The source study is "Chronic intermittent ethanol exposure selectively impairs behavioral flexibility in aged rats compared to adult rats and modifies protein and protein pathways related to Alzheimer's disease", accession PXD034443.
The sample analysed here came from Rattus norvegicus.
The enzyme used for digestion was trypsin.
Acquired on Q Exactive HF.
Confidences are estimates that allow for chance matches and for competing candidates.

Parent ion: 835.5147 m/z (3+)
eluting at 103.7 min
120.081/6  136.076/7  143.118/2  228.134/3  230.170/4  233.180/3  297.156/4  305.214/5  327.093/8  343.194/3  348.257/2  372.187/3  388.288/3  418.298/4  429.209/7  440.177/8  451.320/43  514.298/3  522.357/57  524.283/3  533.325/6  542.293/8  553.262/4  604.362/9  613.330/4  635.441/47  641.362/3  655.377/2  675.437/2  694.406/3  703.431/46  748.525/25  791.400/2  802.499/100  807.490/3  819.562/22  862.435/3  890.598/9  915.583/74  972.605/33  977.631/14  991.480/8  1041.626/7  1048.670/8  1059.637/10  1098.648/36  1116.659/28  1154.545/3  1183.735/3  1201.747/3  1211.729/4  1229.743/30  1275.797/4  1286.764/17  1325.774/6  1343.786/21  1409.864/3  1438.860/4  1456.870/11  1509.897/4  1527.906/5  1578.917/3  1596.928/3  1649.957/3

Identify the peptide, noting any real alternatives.
(tmtpro)-LDAVVIGSGIGGLASAAILAK(tmtpro)
How sure: very high, 99%

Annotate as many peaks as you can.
{"228.134": "int GIG", "305.214": "whole tag", "418.298": "b1", "451.320": "y1", "522.357": "y2", "533.325": "b2", "604.362": "b3", "635.441": "y3", "675.437": "a4", "703.431": "b4", "748.525": "y4", "802.499": "b5", "819.562": "y5", "890.598": "y6", "915.583": "b6", "972.605": "b7", "977.631": "y7", "1041.626": "b8-H2O", "1048.670": "y8", "1059.637": "b8", "1098.648": "b9-H2O", "1116.659": "b9", "1201.747": "y10-NH3", "1211.729": "b10-H2O", "1229.743": "b10", "1275.797": "y11", "1286.764": "b11", "1325.774": "b12-H2O", "1343.786": "b12", "1438.860": "b13-H2O", "1456.870": "b13", "1509.897": "b14-H2O", "1527.906": "b14", "1596.928": "b15-H2O"}

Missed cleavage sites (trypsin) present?
There are none.

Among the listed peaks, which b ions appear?
b1, b2, b3, b4, b5, b6, b7, b8, b9, b10, b11, b12, b13 and b14.

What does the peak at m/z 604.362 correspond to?
The ion b3 accounts for m/z 604.362: the first 3 residues (LDA), charge 1+.

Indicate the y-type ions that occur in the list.
y1, y2, y3, y4, y5, y6, y7, y8 and y11.